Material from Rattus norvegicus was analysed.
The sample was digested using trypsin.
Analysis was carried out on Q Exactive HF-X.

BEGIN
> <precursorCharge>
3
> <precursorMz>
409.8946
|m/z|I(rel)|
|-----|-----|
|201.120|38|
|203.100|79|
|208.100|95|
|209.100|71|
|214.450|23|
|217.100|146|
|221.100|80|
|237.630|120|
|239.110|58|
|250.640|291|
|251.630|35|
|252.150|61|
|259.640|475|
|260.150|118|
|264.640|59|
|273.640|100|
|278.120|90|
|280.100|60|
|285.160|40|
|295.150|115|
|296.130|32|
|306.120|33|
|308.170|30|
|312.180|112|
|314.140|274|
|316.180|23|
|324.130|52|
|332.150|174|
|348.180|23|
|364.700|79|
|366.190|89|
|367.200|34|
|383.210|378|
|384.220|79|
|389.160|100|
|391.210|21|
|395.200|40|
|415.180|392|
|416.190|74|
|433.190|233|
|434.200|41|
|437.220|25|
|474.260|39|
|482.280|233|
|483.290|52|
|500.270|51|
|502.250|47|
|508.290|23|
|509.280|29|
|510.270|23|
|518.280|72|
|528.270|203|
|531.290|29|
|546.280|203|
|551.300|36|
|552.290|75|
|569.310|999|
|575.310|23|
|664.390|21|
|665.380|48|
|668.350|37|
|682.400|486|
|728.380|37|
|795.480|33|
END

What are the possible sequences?
HGHTIISVAHR (confidence 99%)

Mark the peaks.
b4++ at 217.100; b5-H2O++ at 264.640; b5++ at 273.640; y5++ at 285.160; y2-NH3 at 295.150; int. VAH at 308.170; y2 at 312.180; b3-H2O at 314.140; b3 at 332.150; b7-H2O++ at 364.700; y3-NH3 at 366.190; y3 at 383.210; int. SVAH at 395.200; b4-H2O at 415.180; b4 at 433.190; y4 at 482.280; y9-H2O++ at 508.290; b10-H2O++ at 518.280; b5-H2O at 528.270; b5 at 546.280; y5-H2O at 551.300; y5-NH3 at 552.290; y5 at 569.310; y6-H2O at 664.390; y6-NH3 at 665.380; y6 at 682.400; b7-H2O at 728.380; y7 at 795.480

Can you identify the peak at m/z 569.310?
For m/z 569.310, the assignment is y5: the last 5 residues (SVAHR), charge 1+.

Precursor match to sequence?
-1.0 ppm, based on a calculated m/z of 409.8950.

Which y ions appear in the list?
y2, y3, y4, y5, y6 and y7.